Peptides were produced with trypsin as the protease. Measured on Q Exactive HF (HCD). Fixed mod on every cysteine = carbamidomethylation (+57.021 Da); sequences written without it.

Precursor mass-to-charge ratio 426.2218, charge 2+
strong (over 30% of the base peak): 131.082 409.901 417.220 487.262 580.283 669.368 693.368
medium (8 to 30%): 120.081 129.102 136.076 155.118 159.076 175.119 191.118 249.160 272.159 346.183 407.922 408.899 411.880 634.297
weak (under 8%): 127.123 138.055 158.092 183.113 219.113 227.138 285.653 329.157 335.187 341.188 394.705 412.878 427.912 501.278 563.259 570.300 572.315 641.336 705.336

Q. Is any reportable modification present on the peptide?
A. No modifications to list.

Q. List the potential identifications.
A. SALYANGR
ID confidence: 99%

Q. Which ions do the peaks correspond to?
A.
| m/z | ion |
|---|---|
| 580.28 | y5 |
| 417.22 | y4 |
| 131.08 | a2 |
| 693.37 | y6 |
| 136.08 | Y immonium |
| 159.08 | b2 |
| 175.12 | y1 |
| 346.18 | y3 |
| 272.16 | b3 |
| 563.26 | y5-NH3 |
| 158.09 | y1-NH3 |
| 329.16 | y3-NH3 |

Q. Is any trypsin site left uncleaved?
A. It has none.

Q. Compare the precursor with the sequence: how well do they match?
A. The error is -0.8 ppm relative to the theoretical m/z of 426.2221.